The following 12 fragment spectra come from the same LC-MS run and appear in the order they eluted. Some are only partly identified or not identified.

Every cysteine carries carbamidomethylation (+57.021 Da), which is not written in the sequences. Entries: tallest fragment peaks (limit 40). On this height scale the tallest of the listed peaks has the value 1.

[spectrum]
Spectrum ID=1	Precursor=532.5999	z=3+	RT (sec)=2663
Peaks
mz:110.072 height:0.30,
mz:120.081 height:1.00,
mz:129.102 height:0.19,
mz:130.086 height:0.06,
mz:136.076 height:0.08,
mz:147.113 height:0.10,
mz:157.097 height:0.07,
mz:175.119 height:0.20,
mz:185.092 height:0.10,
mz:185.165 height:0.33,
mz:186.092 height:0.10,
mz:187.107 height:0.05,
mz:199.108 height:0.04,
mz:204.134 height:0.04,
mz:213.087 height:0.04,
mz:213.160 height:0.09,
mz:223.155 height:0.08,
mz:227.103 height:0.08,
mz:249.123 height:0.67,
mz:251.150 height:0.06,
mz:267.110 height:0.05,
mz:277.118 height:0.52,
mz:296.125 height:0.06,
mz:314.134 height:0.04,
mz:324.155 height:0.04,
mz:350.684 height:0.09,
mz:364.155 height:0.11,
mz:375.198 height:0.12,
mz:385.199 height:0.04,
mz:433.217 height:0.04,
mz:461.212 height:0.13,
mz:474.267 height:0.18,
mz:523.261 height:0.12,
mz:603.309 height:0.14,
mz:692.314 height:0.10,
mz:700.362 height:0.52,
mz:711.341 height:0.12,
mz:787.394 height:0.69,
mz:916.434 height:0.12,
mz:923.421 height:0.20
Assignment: LVPPEHPDSTGGAYR
Confidence: 0.90
Chemical formula: C70H106N20O23
Assignments: 185.165 a2, 110.072 Imm-H, 923.421 y9, 175.119 y1, 461.212 int(PPEH), 523.261 y5, 711.341 y7, 692.314 y13^2, 213.160 b2, 136.076 Imm-Y, 324.155 int(PPE)

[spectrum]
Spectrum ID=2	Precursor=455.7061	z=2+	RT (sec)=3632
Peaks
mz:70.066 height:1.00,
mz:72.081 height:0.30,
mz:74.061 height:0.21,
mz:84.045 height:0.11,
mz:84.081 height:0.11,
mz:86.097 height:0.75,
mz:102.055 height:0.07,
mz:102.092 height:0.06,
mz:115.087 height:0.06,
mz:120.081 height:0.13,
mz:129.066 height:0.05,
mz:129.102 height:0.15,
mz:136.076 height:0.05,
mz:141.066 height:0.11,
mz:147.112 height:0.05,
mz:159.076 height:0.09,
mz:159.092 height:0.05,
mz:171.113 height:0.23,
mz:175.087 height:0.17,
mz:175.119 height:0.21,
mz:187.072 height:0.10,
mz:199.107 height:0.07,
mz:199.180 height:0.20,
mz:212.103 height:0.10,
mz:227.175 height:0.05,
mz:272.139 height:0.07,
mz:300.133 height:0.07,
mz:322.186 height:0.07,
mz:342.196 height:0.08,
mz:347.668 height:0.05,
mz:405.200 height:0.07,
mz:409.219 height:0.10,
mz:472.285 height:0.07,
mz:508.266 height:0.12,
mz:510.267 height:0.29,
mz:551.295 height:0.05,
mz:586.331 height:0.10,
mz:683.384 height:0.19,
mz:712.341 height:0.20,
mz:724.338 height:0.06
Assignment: ADTDWFR
Confidence: 0.90
Chemical formula: C41H55N11O13
Organism: Taeniopygia guttata
Assignments: 175.119 y1, 74.061 Imm-T, 120.081 Imm-F, 508.266 y3, 187.072 b2, 159.076 a2, 322.186 y2, 724.338 y5, 159.092 Imm-W

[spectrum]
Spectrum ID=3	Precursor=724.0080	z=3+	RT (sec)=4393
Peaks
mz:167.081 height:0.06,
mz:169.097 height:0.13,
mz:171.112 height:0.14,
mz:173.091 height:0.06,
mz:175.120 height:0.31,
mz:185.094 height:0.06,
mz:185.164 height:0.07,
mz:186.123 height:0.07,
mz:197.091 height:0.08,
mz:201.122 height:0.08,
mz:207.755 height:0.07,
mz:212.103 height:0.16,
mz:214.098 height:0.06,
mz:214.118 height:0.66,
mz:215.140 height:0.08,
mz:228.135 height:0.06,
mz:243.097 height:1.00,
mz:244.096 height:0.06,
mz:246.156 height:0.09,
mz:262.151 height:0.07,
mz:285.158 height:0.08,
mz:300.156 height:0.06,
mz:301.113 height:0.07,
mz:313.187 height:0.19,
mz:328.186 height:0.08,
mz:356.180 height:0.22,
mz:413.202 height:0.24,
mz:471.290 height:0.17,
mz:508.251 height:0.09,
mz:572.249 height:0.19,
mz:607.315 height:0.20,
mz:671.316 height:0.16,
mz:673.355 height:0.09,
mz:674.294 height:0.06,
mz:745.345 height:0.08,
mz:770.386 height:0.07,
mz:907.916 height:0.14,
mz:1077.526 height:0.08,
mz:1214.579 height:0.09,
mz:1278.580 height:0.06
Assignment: (+42.01)-AELGVNEHHQNEVVSYM(+15.99)R
Confidence: 0.90
Chemical formula: C91H140N28O32S
Organism: Taeniopygia guttata
Assignments: 243.097 b2, 214.118 int(VN), 175.120 y1, 413.202 b4, 356.180 b3, 607.315 y5-64, 572.249 y4, 671.316 y5, 907.916 y15^2, 171.112 int(LG), 508.251 y4-64, 1077.526 y9-64, 328.186 a3, 770.386 y6, 186.123 int(VN-28), 300.156 int(ELG), 1278.580 y10

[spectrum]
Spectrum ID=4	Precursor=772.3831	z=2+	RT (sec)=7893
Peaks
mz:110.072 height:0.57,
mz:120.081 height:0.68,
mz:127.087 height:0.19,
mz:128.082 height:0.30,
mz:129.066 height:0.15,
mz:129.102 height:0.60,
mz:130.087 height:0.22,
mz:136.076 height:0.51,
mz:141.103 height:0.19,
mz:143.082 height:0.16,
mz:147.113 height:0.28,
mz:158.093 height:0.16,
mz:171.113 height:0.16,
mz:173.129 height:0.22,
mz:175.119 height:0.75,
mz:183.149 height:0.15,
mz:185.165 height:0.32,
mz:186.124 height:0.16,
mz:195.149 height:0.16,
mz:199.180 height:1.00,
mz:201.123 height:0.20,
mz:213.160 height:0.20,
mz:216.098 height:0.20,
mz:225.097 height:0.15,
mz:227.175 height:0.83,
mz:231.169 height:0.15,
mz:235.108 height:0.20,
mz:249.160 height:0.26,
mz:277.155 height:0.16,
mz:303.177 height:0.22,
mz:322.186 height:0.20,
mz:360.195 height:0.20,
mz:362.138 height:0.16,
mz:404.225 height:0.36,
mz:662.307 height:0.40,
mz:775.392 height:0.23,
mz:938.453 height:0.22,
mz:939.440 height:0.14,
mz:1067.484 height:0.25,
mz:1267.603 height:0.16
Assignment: LYTVEYLGNMAGGR
Confidence: 0.99
Chemical formula: C68H106N18O21S
Organism: Taeniopygia guttata
Assignments: 175.119 y1, 136.076 Imm-Y, 662.307 y7, 249.160 a2, 1067.484 y10, 775.392 y8, 938.453 y9, 360.195 y4, 1267.603 y12, 158.093 y1-17, 277.155 b2

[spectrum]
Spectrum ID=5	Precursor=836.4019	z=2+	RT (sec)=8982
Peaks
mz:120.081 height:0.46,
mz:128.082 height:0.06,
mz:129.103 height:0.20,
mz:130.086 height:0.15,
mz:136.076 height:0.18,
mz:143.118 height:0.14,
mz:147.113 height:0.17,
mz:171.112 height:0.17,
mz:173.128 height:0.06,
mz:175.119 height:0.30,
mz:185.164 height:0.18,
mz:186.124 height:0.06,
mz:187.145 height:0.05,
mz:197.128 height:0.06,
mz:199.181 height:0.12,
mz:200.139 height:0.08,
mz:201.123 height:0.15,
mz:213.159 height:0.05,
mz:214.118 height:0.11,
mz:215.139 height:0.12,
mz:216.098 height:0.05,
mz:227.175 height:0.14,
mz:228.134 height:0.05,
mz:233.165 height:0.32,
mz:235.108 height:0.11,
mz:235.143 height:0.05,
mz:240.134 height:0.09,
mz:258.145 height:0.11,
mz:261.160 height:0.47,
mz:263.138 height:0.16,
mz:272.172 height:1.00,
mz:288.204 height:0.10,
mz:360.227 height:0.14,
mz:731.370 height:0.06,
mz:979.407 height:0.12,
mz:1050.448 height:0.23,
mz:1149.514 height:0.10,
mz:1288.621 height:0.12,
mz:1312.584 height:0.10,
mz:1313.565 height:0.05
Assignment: FLVYVASFDENDPR
Confidence: 0.99
Chemical formula: C77H110N18O24
Organism: Taeniopygia guttata
Assignments: 272.172 y2, 261.160 b2, 120.081 Imm-F, 233.165 a2, 175.119 y1, 1050.448 y9, 136.076 Imm-Y, 185.164 int(LV-28), 171.112 int(VA), 263.138 int(VY), 143.118 int(VA-28), 360.227 b3, 979.407 y8, 235.108 int(SF), 258.145 int(VAS), 1312.584 y11, 1149.514 y10, 240.134 int(VAS-18), 235.143 int(VY-28), 213.159 int(LV)

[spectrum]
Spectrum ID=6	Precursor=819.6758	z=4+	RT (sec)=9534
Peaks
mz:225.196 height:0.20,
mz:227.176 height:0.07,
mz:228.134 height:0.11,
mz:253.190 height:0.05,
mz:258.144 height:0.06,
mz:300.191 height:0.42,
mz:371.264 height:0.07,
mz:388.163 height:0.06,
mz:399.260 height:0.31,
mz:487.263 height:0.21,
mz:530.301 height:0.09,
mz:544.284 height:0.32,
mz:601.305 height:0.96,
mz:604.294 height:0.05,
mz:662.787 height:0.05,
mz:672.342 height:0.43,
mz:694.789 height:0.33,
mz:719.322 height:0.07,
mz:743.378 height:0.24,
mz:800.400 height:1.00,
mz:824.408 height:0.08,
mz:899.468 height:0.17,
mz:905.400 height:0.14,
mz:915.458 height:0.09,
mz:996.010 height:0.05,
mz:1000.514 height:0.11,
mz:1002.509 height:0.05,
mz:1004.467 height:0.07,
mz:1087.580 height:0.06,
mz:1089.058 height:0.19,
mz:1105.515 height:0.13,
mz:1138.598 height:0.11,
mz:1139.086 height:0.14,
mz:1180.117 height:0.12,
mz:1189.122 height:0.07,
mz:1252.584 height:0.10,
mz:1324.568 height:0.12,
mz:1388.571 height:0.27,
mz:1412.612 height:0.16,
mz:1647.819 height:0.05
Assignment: SVLVMPPHIAAERPLTGDYEVTVGAAGGPGASR
Confidence: 0.90
Chemical formula: C143H231N41O45S
Organism: Taeniopygia guttata
Assignments: 800.400 y10, 601.305 y7, 672.342 y8, 300.191 b3, 544.284 y6, 399.260 b4, 743.378 y9, 487.263 y5, 1089.058 b20^2, 899.468 y11, 1180.117 b22-18^2, 228.134 int(VGA), 1138.598 b21^2, 1000.514 y12, 530.301 b5, 1189.122 b22^2, 371.264 a4, 258.144 int(TVG)

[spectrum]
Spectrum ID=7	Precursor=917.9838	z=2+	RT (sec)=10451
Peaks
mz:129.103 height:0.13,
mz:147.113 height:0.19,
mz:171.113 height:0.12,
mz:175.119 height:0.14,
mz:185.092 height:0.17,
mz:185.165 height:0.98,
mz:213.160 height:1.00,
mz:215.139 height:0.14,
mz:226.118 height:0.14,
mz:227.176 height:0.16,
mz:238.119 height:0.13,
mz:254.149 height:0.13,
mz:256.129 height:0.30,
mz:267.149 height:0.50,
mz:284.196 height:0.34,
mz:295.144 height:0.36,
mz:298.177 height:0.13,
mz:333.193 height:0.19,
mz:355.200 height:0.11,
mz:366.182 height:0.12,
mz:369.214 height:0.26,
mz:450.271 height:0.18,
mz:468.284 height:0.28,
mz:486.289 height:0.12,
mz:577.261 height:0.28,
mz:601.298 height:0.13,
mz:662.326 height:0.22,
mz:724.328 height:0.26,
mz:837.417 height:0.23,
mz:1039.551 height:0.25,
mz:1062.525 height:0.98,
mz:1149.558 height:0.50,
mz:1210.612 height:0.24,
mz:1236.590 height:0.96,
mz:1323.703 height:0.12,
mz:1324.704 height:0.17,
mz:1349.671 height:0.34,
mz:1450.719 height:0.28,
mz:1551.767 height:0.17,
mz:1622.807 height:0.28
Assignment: IVATTLSSPQLFDEWK
Confidence: 0.99
Chemical formula: C85H131N19O26
Organism: Taeniopygia guttata
Assignments: 213.160 b2, 185.165 a2, 1062.525 y8, 1236.590 y10, 1149.558 y9, 1349.671 y11, 284.196 b3, 468.284 b5-18, 577.261 y4, 1450.719 y12, 1622.807 y14, 724.328 y5, 837.417 y6, 333.193 y2, 147.113 y1, 1551.767 y13, 185.092 int(SP), 226.118 int(PQ), 215.139 int(TL), 601.298 int(PQLFD), 129.103 y1-18, 486.289 b5, 171.113 int(VA)

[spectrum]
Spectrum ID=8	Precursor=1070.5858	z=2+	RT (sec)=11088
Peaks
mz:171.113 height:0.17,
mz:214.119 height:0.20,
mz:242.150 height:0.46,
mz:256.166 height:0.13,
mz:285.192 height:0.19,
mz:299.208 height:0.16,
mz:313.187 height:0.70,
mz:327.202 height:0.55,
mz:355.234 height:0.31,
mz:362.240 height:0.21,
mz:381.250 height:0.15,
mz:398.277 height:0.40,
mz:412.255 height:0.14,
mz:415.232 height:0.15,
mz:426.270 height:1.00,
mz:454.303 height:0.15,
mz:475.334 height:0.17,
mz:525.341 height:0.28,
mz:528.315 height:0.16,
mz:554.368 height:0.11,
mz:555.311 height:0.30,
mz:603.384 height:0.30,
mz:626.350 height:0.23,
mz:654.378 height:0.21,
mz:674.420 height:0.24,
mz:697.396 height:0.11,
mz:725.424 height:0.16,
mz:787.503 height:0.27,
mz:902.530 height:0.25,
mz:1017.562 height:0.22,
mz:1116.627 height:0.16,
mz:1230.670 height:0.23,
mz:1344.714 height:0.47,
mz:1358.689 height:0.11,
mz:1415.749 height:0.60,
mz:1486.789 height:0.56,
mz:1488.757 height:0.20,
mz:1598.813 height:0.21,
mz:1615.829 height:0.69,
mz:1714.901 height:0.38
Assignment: none found

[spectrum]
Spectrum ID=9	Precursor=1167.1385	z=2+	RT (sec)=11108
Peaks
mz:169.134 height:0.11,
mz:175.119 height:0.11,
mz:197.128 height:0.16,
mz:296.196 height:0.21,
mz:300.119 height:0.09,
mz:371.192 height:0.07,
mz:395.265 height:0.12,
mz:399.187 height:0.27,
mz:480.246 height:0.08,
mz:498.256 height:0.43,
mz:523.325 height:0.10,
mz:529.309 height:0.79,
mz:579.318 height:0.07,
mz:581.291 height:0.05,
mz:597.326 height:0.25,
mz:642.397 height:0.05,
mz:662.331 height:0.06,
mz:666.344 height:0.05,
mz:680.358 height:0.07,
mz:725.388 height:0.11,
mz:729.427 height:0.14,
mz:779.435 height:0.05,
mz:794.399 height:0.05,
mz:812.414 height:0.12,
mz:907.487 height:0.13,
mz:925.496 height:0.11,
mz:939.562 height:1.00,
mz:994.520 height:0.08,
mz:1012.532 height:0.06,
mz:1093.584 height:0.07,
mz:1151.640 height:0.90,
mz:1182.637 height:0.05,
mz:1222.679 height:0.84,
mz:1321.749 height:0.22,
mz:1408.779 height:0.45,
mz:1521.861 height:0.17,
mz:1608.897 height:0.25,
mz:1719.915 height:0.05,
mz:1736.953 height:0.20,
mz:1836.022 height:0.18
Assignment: SDPVVVQSLSVAPDPISIPGSLR
Confidence: 0.99
Chemical formula: C103H173N27O34
Organism: Taeniopygia guttata
Assignments: 939.562 y9, 1151.640 y11, 1222.679 y12, 529.309 y5, 1408.779 y14, 498.256 b5, 399.187 b4, 1608.897 y16, 597.326 b6, 1321.749 y13, 296.196 int(PVV), 1736.953 y17, 1836.022 y18, 1521.861 y15, 197.128 int(PV), 729.427 y7, 907.487 b9-18, 395.265 int(PVVV), 812.414 b8, 725.388 b7, 175.119 y1, 925.496 b9, 169.134 int(PV-28), 523.325 int(PVVVQ), 300.119 b3, 994.520 b10-18, 480.246 b5-18, 579.318 b6-18, 1093.584 b11-18, 371.192 a4, 1012.532 b10, 642.397 y6, 1182.637 b12, 1719.915 y17-17, 794.399 b8-18

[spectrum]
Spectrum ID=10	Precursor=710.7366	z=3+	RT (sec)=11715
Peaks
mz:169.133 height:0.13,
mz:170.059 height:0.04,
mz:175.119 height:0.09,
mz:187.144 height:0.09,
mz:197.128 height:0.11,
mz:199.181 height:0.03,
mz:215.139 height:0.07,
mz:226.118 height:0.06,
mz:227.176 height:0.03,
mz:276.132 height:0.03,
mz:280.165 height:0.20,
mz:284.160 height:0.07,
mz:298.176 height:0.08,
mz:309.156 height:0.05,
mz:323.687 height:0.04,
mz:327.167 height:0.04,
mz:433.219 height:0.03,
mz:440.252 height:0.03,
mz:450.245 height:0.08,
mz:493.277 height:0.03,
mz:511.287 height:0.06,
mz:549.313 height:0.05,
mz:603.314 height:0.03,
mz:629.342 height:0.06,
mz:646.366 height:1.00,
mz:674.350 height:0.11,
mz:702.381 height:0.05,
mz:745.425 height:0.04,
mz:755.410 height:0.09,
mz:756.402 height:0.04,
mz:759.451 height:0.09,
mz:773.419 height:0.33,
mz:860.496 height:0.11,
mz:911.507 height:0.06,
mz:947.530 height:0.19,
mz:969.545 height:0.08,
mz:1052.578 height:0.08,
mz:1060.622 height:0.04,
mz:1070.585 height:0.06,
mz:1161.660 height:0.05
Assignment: APQTLYVPVTLSTIPVFQR
Confidence: 0.99
Chemical formula: C100H160N24O27
Assignments: 646.366 y5, 773.419 b7, 280.165 int(PVT-18), 947.530 y8, 169.133 int(VP-28), 860.496 y7, 674.350 b6, 197.128 int(VP), 187.144 int(TL-28), 175.119 y1, 759.451 y6, 755.410 b7-18, 298.176 int(PVT), 969.545 b9, 1052.578 b10-18, 450.245 y3, 215.139 int(TL), 629.342 y5-17, 226.118 int(PQ), 1070.585 b10, 511.287 b5, 702.381 int(PQTLYV), 309.156 int(PQT-18), 1161.660 y10, 549.313 y4, 327.167 int(PQT), 745.425 a7, 323.687 y5^2, 1060.622 y9, 433.219 y3-17, 440.252 int(PQTL), 493.277 b5-18, 603.314 int(PQTLY), 276.132 int(FQ)

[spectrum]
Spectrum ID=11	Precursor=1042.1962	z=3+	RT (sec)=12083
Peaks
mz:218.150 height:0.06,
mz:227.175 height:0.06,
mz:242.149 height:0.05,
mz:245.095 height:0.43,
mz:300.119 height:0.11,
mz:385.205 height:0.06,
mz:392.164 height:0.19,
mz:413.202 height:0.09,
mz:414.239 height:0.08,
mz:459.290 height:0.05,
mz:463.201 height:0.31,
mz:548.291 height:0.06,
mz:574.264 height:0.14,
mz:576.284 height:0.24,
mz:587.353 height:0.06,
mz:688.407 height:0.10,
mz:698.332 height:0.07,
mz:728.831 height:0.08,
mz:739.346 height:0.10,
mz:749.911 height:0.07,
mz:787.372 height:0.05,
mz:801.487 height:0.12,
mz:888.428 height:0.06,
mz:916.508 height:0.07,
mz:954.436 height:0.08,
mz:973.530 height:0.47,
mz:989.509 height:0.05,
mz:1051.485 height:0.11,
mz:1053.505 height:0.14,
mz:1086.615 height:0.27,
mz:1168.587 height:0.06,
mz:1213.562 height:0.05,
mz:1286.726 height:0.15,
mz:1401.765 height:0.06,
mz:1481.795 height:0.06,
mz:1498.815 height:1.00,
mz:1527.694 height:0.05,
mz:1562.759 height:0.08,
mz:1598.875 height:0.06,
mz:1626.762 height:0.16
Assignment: PM(+15.99)FAIYTNVCKDAVPDSLLGDLTQQLAK
Confidence: 0.99
Chemical formula: C138H222N34O44S2
Assignments: 1498.815 y14, 973.530 y9, 245.095 b2, 463.201 b4, 1086.615 y10, 576.284 b5, 392.164 b3, 1626.762 b14, 1286.726 y12, 1053.505 b9, 801.487 y7, 300.119 int(PDS), 739.346 b6, 688.407 y6, 413.202 int(PDSL), 728.831 b12^2, 954.436 b8, 1562.759 b14-64, 749.911 y14^2, 916.508 y8, 1481.795 y14-17, 587.353 y5, 548.291 a5, 218.150 y2, 1401.765 y13, 227.175 int(LL), 989.509 b9-64, 242.149 int(QL), 1527.694 b13, 459.290 y4

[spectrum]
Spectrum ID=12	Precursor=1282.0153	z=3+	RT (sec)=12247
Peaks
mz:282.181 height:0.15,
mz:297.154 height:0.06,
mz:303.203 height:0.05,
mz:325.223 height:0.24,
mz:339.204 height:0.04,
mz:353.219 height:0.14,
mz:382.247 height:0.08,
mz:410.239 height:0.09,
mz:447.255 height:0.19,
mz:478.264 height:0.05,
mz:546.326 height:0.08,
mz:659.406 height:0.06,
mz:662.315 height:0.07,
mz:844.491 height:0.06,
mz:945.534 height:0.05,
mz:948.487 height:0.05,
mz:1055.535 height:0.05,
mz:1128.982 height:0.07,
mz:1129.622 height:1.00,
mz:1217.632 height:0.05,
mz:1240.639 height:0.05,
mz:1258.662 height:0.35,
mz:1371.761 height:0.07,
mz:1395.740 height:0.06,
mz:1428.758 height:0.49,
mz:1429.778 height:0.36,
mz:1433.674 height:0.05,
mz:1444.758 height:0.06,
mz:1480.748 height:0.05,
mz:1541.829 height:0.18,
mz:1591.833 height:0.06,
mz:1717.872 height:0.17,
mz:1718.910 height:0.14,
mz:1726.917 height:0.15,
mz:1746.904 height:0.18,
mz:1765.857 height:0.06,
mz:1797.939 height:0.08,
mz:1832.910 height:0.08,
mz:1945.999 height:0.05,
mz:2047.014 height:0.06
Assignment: APALGPYSQAVLVDRTMYIAGQIGLEPSTGQLVSGGVK
Confidence: 0.90
Chemical formula: C171H279N45O53S
Organism: Taeniopygia guttata
Assignments: 1129.622 y12, 1428.758 y15, 1258.662 y13, 325.223 a4, 447.255 y5, 1541.829 y16, 1717.872 y33^2, 1726.917 y18, 282.181 int(PAL), 353.219 b4, 410.239 b5, 546.326 y6, 1797.939 y19, 1371.761 y14, 844.491 y9, 1444.758 y28^2, 659.406 y7, 945.534 y10, 303.203 y3, 1240.639 y13-18, 1055.535 b11, 339.204 int(PALG)

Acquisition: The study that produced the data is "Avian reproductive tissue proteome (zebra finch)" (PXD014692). Taxon: Taeniopygia guttata. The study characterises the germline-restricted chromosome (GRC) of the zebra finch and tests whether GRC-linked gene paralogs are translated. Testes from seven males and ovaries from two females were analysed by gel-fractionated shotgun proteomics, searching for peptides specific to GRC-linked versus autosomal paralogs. The sample: run type: fraction series; extract: RIPA buffer protein extract, SDS-PAGE in-gel tryptic digest. Digest: trypsin. Spectra from Q Exactive, fragmentation method HCD.